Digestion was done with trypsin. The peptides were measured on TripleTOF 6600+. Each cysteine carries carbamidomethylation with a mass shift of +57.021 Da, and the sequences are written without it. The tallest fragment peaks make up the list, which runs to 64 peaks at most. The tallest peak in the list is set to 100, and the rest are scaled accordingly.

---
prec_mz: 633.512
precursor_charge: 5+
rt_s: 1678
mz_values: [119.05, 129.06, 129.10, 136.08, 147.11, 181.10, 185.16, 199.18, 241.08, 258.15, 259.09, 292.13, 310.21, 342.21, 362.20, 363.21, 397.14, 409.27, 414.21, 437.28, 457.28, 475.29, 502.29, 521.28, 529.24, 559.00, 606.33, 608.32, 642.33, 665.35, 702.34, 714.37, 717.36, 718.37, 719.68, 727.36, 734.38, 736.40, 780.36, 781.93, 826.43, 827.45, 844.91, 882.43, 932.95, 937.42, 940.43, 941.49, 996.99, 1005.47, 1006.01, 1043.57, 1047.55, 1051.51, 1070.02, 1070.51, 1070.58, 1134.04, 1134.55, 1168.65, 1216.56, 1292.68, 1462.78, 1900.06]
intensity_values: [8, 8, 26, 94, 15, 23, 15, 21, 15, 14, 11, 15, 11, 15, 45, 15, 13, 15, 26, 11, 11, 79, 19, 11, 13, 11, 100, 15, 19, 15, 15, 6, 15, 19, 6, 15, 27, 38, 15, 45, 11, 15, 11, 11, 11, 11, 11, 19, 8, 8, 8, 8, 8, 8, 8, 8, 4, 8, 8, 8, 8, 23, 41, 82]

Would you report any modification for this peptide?
No, there is none to report.

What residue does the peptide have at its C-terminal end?
Lysine, written K.

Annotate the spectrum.
- y5, 606.33
- immonium Y, 136.08
- y4, 475.29
- y3, 362.20
- y6, 734.38
- b3, 414.21
- b5, 642.33
- b8, 941.49
- y1, 147.11
- y6-NH3, 717.36
- y2-NH3, 258.15
- b4, 529.24
- EE internal, 259.09
- y4-H2O, 457.28
- b7, 826.43
- b17^2, 1070.02
- b16-NH3^2, 996.99
- b18^2, 1134.04
- b10, 1168.65

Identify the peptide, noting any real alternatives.
IYHDLAIDKVYEKYEEEQYQMLSQK, 0.99

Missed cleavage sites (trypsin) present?
2, C-terminal to K9 and K13.

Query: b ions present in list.
b3, b4, b5, b7, b8, b10, b17 and b18.

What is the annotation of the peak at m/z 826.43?
At m/z 826.43 the ion is b7, which denotes the first 7 residues (IYHDLAI), charge 1+.